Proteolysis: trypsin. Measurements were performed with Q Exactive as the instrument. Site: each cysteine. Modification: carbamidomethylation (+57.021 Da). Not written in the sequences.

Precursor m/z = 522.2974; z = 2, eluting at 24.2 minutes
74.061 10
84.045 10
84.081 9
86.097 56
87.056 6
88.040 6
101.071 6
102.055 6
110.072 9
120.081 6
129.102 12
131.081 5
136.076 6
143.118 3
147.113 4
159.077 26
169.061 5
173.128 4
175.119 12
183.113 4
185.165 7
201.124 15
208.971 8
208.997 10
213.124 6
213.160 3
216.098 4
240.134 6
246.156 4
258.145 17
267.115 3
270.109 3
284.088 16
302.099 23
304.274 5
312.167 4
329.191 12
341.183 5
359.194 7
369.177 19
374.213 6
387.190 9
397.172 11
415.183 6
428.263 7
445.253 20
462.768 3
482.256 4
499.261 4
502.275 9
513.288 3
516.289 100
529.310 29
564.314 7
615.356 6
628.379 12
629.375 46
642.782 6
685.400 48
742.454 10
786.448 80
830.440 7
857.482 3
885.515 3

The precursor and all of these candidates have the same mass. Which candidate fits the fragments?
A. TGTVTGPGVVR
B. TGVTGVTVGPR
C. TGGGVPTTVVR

Pick B, TGVTGVTVGPR.

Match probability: 0.99
Ions assigned:
| m/z | ion |
|---|---|
| 74.061 | a1 |
| 131.081 | a2 |
| 159.077 | b2 |
| 175.119 | y1 |
| 240.134 | b3-H2O |
| 258.145 | b3 |
| 312.167 | y3-NH3 |
| 329.191 | y3 |
| 341.183 | b4-H2O |
| 359.194 | b4 |
| 428.263 | y4 |
| 462.768 | y10-H2O++ |
| 513.288 | p-H2O++ |
| 529.310 | y5 |
| 628.379 | y6 |
| 685.400 | y7 |
| 786.448 | y8 |
| 885.515 | y9 |
Likely also present: EGDLIAAQAR (2+, m/z 522.28): y2 246.156, b3 302.099, y3 374.213, b4 415.183, y4 445.253, y5 516.289, y6 629.375, y7 742.454, y8 857.482